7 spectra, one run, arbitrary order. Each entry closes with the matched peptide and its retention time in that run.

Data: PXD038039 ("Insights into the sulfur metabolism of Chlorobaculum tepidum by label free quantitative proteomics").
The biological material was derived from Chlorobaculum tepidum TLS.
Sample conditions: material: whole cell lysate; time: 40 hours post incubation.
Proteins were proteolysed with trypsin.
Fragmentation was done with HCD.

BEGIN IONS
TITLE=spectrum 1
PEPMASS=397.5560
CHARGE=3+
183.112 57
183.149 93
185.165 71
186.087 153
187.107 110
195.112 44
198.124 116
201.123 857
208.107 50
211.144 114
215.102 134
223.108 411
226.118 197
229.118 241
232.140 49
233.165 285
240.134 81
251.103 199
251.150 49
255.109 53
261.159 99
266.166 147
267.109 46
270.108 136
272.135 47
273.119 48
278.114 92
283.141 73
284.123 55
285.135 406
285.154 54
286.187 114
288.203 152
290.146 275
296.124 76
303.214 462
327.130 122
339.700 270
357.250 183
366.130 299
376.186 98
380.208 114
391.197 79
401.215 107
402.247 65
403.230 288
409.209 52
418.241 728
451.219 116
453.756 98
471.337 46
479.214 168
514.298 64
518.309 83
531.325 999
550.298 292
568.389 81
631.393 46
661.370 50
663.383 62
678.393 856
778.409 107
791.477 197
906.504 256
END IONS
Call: NAVDLFIDRK [99%]
Assigned peaks:
mz,ion
186.087,b2+
266.166,y4++
285.154,b3+
286.187,y2-NH3+
303.214,y2+
339.700,y5++
376.186,DLF internal
401.215,y3-NH3+
418.241,y3+
453.756,y7++
514.298,y4-NH3+
531.325,y4+
661.370,y5-NH3+
678.393,y5+
791.477,y6+
906.504,y7+
Eluted at 105.3 min

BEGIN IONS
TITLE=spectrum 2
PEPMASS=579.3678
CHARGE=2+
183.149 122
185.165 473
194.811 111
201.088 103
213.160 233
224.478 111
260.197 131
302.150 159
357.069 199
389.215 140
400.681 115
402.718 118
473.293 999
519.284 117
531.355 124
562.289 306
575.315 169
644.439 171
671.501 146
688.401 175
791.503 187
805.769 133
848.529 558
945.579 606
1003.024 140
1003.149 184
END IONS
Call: VLPGFLSLALK [99%]
Assigned peaks:
mz,ion
185.165,a2+
213.160,b2+
260.197,y2+
302.150,PGF internal
473.293,y9++
531.355,y5+
644.439,y6+
791.503,y7+
848.529,y8+
945.579,y9+
Eluted at 172.0 min

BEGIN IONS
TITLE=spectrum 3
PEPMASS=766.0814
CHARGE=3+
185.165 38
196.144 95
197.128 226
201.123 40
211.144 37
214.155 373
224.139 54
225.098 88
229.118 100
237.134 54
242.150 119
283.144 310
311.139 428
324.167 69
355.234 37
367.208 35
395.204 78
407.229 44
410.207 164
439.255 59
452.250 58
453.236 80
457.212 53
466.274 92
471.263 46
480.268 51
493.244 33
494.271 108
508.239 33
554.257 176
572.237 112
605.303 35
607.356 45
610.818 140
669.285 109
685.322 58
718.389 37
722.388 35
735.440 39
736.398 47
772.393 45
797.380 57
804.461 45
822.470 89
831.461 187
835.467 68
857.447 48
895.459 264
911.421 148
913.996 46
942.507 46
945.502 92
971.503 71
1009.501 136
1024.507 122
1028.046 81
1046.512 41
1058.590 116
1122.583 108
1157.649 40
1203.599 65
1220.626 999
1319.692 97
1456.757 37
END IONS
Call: QILDLGLSHVPVLNKDYTDR [99%]
Assigned peaks:
mz,ion
197.128,VP internal
201.123,LS internal
214.155,a2+
224.139,b2-H2O+
225.098,SH internal
229.118,LD internal
237.134,HV internal
242.150,b2+
324.167,SHV internal
355.234,b3+
395.204,GLSH internal
452.250,b4-H2O+
453.236,b4-NH3+
480.268,b9-H2O++
508.239,KDYT internal
554.257,y4+
610.818,y10++
669.285,y5+
735.440,b7-H2O+
772.393,y13++
797.380,y6+
822.470,b8-H2O+
857.447,y15++
911.421,y7+
913.996,y16++
971.503,y17++
1024.507,y8+
1028.046,y18++
1058.590,b10-H2O+
1203.599,y10-NH3+
1220.626,y10+
1319.692,y11+
1456.757,y12+
Further peaks fit a co-eluting peptide: FYVLNPIIDYM[Oxidation]K (2+), giving b2+ 311.139, b3+ 410.207, y3+ 457.212, y4+ 572.237, y5+ 685.322, y7+ 895.459, y8+ 1009.501, y9+ 1122.583
Eluted at 150.7 min

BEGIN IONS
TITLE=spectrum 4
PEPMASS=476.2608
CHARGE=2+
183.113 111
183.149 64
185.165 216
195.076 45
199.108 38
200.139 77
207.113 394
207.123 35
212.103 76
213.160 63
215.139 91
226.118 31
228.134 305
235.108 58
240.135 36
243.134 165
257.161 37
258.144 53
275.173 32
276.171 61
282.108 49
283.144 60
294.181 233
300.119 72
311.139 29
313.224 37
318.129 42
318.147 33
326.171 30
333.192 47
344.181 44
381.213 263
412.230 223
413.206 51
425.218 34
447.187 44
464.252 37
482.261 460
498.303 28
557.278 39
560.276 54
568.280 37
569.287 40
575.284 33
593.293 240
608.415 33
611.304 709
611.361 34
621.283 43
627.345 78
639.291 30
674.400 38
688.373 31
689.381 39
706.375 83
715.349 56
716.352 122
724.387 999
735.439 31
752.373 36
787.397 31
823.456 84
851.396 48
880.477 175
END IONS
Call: AGVIETSFK [99%]
Assigned peaks:
mz,ion
185.165,VI-CO internal
200.139,a3+
207.113,SF-CO internal
213.160,VI internal
215.139,IE-CO internal
228.134,b3+
235.108,SF internal
243.134,IE internal
276.171,y2-H2O+
294.181,y2+
300.119,ETS-H2O internal
318.129,ETS internal
326.171,IET-H2O internal
344.181,IET internal
381.213,y3+
412.230,y7++
464.252,y4-H2O+
482.261,y4+
593.293,y5-H2O+
611.304,y5+
706.375,y6-H2O+
724.387,y6+
787.397,b8-H2O+
823.456,y7+
880.477,y8+
Eluted at 78.8 min

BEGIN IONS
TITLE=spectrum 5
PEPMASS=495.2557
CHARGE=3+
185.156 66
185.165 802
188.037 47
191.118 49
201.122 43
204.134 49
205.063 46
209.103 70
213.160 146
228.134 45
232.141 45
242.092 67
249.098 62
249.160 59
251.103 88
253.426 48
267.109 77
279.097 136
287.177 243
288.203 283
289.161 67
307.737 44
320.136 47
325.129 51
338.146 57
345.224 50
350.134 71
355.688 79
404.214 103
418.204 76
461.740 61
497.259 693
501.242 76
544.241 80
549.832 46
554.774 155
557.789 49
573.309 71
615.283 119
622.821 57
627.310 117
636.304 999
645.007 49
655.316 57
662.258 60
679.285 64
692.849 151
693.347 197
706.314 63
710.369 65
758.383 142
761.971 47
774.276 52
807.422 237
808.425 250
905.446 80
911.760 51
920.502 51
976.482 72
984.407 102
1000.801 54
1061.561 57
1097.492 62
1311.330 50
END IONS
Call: VIYDAFSDRELR [99%]
Assigned peaks:
mz,ion
185.165,a2+
213.160,b2+
251.103,YD-CO internal
279.097,YD internal
287.177,y4++
288.203,y2+
350.134,YDA internal
461.740,y7++
497.259,y8++
554.774,y9++
636.304,y10++
692.849,y11++
693.347,y11++ 13C
758.383,y6-NH3+
905.446,y7-NH3+
976.482,y8-NH3+
Eluted at 101.4 min

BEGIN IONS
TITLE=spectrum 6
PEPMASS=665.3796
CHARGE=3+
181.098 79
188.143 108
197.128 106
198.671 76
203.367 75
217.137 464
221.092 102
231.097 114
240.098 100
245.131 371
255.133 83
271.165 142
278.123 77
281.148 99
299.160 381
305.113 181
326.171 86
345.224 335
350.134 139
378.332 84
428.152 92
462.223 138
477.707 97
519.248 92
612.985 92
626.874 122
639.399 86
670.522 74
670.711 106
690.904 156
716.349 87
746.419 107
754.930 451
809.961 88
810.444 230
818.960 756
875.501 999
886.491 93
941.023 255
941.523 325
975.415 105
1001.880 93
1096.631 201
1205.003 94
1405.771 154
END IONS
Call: LMIQQQRPIAEILDAVR [99%]
Assigned peaks:
mz,ion
217.137,a2+
245.131,b2+
345.224,y3+
626.874,y11++
690.904,y12++
746.419,y13-NH3++
754.930,y13++
809.961,y14-H2O++
810.444,y14-NH3++
818.960,y14++
875.501,y15++
886.491,y8+
941.023,y16++
941.523,y16++ 13C
1096.631,y10+
Eluted at 168.3 min

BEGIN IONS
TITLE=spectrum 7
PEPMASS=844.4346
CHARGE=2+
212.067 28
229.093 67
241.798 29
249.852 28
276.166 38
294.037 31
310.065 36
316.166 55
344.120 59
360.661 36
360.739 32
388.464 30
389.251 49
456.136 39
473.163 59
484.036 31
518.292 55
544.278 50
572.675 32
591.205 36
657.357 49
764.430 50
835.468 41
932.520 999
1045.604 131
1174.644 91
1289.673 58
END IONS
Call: GINNDEIPAFVELTR [99%]
Assigned peaks:
mz,ion
229.093,NN internal
276.166,y2+
316.166,PAF internal
344.120,NND internal
389.251,y3+
473.163,NNDE internal
518.292,y4+
544.278,PAFVE internal
657.357,PAFVEL internal
764.430,y6+
835.468,y7+
932.520,y8+
1045.604,y9+
1174.644,y10+
1289.673,y11+
Eluted at 146.3 min